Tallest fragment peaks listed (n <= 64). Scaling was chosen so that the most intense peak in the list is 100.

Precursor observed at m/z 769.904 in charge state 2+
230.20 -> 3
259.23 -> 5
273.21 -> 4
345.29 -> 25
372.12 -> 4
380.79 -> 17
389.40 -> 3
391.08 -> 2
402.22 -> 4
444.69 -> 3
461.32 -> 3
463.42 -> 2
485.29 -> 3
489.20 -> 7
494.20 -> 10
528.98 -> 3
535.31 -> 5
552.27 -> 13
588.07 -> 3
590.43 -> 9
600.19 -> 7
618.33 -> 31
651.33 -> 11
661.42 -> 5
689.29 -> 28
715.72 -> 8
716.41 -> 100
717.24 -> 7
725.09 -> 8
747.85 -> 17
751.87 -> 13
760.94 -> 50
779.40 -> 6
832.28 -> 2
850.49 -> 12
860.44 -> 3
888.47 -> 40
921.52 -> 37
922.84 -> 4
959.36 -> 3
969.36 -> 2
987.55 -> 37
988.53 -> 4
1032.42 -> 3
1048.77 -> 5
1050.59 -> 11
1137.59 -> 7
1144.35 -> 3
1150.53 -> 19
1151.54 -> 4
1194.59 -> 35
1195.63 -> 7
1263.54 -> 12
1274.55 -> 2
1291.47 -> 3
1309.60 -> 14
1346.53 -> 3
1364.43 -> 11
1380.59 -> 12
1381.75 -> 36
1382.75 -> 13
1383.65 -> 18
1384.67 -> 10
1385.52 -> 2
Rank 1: (+229.16)-DGSEAAQVYITR, almost certain
Theoretical neutral mass: 1537.7939 Da | Explained intensity: 55% | Source protein: Lipopolysaccharide assembly protein B (lapB, P0AB60) | Protein's organism: Escherichia coli | Order not fixed by the main ion series: T11-R12
Labelled peaks: 552.27 is y4; 651.33 is y5; 779.40 is y6; 850.49 is y7; 921.52 is y8; 1050.59 is y9; 1137.59 is y10; 1194.59 is y11; 345.29 is b1; 402.22 is b2; 489.20 is b3; 618.33 is b4; 689.29 is b5; 888.47 is b7; 987.55 is b8; 1150.53 is b9; 1263.54 is b10; 259.23 is y2-NH3; 535.31 is y4-NH3; 600.19 is b4-H2O; 590.43 is a4; 661.42 is a5; 860.44 is a7; 760.94 is prec-H2O 2+; 988.53 is b8 13C; 1151.54 is b9 13C; 1195.63 is y11 13C

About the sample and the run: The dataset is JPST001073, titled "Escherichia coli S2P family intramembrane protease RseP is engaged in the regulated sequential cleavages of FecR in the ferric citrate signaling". Sample origin: Escherichia coli. Conditions of this sample: strain: K-12 ΔrseA ΔrseP (KK377); material: cells; extract: membrane fraction; medium: L broth with 0.4% glucose, 1 mM IPTG, 1 mM cAMP; time: mid-log phase; method: TMT 6-plex, SPS-MS3, Orbitrap Fusion Lumos, CID ion trap MS2; tmt channels: RseP wild type and RseP(E23Q) mutant, 3 replicates each. The proteins underwent trypsin digestion. MS2 resolution: low (0.5 m/z tolerance).